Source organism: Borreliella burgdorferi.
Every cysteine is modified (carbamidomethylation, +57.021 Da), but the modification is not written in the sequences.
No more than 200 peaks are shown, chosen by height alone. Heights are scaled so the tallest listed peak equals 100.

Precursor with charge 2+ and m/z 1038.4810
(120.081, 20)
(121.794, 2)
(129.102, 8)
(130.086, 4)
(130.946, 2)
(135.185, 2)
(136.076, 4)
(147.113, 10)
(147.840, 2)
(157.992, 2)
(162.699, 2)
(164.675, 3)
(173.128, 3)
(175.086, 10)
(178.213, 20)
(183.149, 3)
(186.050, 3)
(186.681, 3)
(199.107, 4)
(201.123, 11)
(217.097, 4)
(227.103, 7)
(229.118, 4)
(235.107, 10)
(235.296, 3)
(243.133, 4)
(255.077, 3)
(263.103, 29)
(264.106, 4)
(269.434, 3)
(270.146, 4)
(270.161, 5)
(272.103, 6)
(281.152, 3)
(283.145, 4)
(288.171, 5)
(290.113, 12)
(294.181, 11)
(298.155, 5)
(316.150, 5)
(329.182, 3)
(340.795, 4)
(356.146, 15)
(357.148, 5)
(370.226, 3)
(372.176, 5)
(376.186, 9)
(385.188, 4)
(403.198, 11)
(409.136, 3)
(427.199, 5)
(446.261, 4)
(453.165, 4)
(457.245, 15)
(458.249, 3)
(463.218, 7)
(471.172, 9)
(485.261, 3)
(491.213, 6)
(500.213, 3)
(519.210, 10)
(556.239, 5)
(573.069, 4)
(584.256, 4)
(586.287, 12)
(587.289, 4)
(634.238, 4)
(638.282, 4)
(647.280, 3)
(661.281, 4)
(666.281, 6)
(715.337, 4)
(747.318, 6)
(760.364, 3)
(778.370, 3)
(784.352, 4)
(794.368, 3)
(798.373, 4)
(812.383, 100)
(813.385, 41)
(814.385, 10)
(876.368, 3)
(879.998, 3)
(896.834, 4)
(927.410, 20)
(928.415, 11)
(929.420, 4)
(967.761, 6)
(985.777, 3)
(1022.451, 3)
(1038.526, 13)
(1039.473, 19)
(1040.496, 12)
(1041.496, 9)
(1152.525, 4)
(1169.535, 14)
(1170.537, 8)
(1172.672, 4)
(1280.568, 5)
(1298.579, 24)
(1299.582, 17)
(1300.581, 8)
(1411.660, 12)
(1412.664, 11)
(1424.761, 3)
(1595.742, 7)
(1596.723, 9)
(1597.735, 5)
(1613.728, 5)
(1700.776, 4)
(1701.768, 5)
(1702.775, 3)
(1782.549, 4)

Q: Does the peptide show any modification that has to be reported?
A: Yes, it has oxidation on W5.

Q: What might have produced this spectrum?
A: FDISW[+15.9949]LEEIDPEEYFK (99%)

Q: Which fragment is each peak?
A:
- 120.081: Imm-F
- 129.102: y1-H2O+
- 130.086: y1-NH3+
- 136.076: Imm-Y
- 147.113: y1+
- 173.128: internal-IS-CO
- 199.107: internal-PE-CO
- 201.123: internal-IS
- 227.103: internal-PE
- 229.118: internal-DI
- 235.107: a2+
- 243.133: internal-LE
- 263.103: b2+
- 264.106: b2+ isotope
- 272.103: internal-SW[+15.9949]-H2O
- 290.113: internal-SW[+15.9949]
- 294.181: y2+
- 316.150: internal-DIS
- 356.146: internal-PEE
- 357.148: internal-PEE isotope
- 372.176: internal-LEE
- 376.186: b3+
- 385.188: internal-ISW[+15.9949]-H2O
- 403.198: internal-ISW[+15.9949]
- 457.245: y3+
- 458.249: y3+ isotope
- 463.218: b4+
- 471.172: internal-DPEE
- 485.261: internal-LEEI
- 519.210: internal-PEEY
- 586.287: y4+
- 587.289: y4+ isotope
- 647.280: b5-H2O+
- 666.281: internal-PEEYF
- 760.364: b6-H2O+
- 778.370: b6+
- 794.368: y6-H2O+
- 798.373: y12-H2O++
- 812.383: y6+
- 813.385: y6+ isotope
- 814.385: y6+ 2nd isotope
- 927.410: y7+
- 928.415: y7+ isotope
- 929.420: y7+ 2nd isotope
- 1040.496: y8+
- 1041.496: y8+ isotope
- 1169.535: y9+
- 1170.537: y9+ isotope
- 1280.568: y10-H2O+
- 1298.579: y10+
- 1299.582: y10+ isotope
- 1300.581: y10+ 2nd isotope
- 1411.660: y11+
- 1412.664: y11+ isotope
- 1596.723: y12-NH3+
- 1597.735: y12-NH3+ isotope
- 1613.728: y12+
- 1700.776: y13+
- 1701.768: y13+ isotope
- 1702.775: y13+ 2nd isotope

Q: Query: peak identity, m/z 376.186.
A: m/z 376.186 represents b3+, namely the first 3 residues (FDI), charge 1+.

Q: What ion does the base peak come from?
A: The ion at m/z 812.383 is y6+, corresponding to the last 6 residues (PEEYFK), charge 1+.

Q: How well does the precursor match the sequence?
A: The error is +3.0 ppm relative to the theoretical m/z of 1038.4779.

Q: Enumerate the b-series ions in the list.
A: b2, b3, b4 and b6.